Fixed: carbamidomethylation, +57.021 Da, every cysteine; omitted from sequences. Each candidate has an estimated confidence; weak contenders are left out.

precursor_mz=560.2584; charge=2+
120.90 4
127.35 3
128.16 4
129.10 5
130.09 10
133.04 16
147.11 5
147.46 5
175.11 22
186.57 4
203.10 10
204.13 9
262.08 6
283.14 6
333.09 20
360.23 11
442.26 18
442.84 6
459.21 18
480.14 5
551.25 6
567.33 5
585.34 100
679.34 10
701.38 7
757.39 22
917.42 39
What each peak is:
147.11 y1
204.13 y2
360.23 y4
585.34 y7
757.39 y9
917.42 y10
459.21 y10 2+
203.10 b2
129.10 y1-H2O
130.09 y1-NH3
175.11 a2
551.25 p-H2O 2+
262.08 internal TC
333.09 internal CGD
133.04 imm. C(cam)
Putative peptide: TTCGDPGAGVGK [almost certain, 99%]
Mods: only the fixed ones | Theoretical neutral mass: 1118.5026 Da | Error: -0.3 ppm | Bond coverage: 6 of 11 | Protein: Regulatory protein zeste (LOC113496584, A0A7E5VTL3) | Location: 320-331 | Species: Trichoplusia ni | Cleavage: one end was not made by the enzyme | Stretches of unproven order: G4-D5, P6-A8, G9-V10

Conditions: Species listed for the study: Spodoptera frugiperda and Trichoplusia ni. Sample conditions: strain: High Five; material: cells; extract: tryptic peptides, high pH reversed-phase prefractionated; method: MaxQuant Andromeda peak list, HCD FTMS. Peptides were generated by digestion with trypsin. Fragment peaks have been charge-reduced to 1+ wherever their charge could be determined.